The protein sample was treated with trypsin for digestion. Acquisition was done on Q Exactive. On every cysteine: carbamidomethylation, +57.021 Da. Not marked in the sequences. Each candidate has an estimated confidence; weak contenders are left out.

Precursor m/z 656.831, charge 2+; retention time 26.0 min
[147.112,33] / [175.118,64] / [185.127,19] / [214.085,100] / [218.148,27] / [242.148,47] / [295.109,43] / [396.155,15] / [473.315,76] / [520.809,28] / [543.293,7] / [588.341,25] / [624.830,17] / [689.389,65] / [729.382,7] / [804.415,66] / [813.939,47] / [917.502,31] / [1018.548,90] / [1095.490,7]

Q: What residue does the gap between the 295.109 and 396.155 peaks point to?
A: Here the gap is 101.046, a match for threonine (T) with its residue mass of 101.048.

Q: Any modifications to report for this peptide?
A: Yes. Modification(s): oxidation on M2.

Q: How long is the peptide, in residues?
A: Number of residues: 11.

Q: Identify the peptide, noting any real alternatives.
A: FM(ox)TLDTDGKIR 99%

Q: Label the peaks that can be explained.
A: 175.118 (y1); 295.109 (b2); 396.155 (b3); 473.315 (y4); 588.341 (y5); 624.830 (prec-CH4SO^2); 689.389 (y6); 804.415 (y7); 917.502 (y8); 1018.548 (y9)